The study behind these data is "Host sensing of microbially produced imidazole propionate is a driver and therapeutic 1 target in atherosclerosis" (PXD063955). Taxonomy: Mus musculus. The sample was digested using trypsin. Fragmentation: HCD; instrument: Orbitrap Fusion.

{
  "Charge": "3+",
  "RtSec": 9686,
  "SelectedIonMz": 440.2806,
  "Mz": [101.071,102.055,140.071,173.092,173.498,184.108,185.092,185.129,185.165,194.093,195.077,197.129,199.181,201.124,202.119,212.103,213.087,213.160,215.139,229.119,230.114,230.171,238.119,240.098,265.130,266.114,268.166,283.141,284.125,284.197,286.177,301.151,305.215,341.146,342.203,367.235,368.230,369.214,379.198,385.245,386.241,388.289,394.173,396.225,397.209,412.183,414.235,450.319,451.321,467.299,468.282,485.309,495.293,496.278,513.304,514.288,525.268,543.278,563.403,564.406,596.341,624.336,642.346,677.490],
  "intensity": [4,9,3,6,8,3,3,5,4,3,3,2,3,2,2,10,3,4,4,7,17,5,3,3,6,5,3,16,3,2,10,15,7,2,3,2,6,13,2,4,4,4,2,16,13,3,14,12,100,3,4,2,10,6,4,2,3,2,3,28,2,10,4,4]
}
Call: QTALVELLK[+304.2071]
ID confidence: 0.99
Modifications: a TMTpro tag on K9 | Formula: C54[13C]7H108N12[15N]2O17 | Mass error: +0.6 ppm | Intensity explained: 75% | Cleavages seen: 7 of 8 | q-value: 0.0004 | From protein: Albumin (ALB, P02769) | Position in protein: 549-557 | Protein's organism: Bos taurus | Precursor neutral mass: 1317.820 Da
Ions assigned:
y1: 451.321
y2: 564.406
b2: 230.114
b3-H2O: 283.141
b4-H2O: 396.225
b3: 301.151
b4: 414.235
b4-NH3: 397.209
b2-H2O: 212.103
b5-H2O: 495.293
b6-H2O: 624.336
int(TAL): 286.177
E immonium: 102.055
int(VE): 229.119
tag ion: 305.215
int(TA): 173.092
b5-NH3: 496.278
int(AL): 185.129
b5: 513.304
int(TALV): 385.245
int(LV): 213.160
int(LV-CO): 185.165
a1: 101.071
b6: 642.346
a4: 386.241
y3: 677.490
int(LVE): 342.203
b2-NH3: 213.087
int(TAL-H2O): 268.166
b3-NH3: 284.125
a2: 202.119
int(ALV): 284.197
a5: 485.309
int(VE-CO): 201.124